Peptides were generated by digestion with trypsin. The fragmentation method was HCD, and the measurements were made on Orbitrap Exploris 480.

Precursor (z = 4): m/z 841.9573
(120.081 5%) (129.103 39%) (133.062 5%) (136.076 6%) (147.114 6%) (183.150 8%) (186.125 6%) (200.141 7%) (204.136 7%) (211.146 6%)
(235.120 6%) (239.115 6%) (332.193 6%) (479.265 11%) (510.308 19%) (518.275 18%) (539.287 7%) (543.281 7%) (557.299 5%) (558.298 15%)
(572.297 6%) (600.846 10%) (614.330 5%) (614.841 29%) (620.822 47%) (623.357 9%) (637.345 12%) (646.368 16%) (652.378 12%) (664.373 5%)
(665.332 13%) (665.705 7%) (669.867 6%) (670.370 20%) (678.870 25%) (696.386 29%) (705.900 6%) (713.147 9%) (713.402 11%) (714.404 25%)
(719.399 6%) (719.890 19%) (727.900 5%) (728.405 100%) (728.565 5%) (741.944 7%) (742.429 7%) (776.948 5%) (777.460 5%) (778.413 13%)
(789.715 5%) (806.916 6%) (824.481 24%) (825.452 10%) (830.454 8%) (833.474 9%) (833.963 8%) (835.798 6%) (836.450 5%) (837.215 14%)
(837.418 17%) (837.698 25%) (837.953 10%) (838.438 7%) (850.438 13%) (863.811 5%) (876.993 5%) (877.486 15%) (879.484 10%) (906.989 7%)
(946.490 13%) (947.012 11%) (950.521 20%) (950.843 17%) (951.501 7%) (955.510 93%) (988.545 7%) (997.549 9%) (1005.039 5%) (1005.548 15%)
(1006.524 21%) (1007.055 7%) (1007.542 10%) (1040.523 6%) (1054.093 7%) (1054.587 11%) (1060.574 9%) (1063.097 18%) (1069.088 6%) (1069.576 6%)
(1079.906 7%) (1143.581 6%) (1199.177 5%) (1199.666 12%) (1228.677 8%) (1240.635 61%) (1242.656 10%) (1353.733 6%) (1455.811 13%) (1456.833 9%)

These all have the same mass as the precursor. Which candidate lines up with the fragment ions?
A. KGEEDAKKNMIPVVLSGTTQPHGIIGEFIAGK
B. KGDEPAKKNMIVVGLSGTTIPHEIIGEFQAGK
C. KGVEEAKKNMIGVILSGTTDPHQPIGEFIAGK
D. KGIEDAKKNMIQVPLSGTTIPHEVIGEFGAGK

D; KGIEDAKKNMIQVPLSGTTIPHEVIGEFGAGK. The b and y ion matches total 5 for A, 7 for B, 10 for C and 33 for D.

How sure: firm, 99%
Annotation: 147.114 y1, 204.136 y2, 332.193 y4, 479.265 y5, 665.332 y7, 778.413 y8, 877.486 y9, 1006.524 y10, 1143.581 y11, 572.297 y11++, 1240.635 y12, 620.822 y12++, 1353.733 y13, 727.900 y14++, 806.916 y16++, 850.438 y17++, 906.989 y18++, 955.510 y19++, 637.345 y19+++, 1005.039 y20++, 670.370 y20+++, 1069.088 y21++, 1060.574 y30+++, 186.125 b2, 543.281 b5, 614.330 b6, 558.298 b10++, 1228.677 b11, 614.841 b11++, 678.870 b12++, 1455.811 b13, 728.405 b13++, 776.948 b14++, 833.474 b15++, 876.993 b16++, 1063.097 b20++, 129.103 y1-H2O, 946.490 y19-H2O++, 669.867 b12-H2O++, 719.399 b13-H2O++, 719.890 b13-NH3++, 824.481 b15-H2O++, 947.012 b18-H2O++, 997.549 b19-H2O++, 1054.093 b20-H2O++, 1054.587 b20-NH3++, 837.698 precursor-NH3++++, 183.150 int. PL-CO, 200.141 int. AK, 211.146 int. PL, 235.120 int. PH, 557.299 int. PLSGTT, 120.081 imm. F, 837.953 precursor-NH3++++ M+1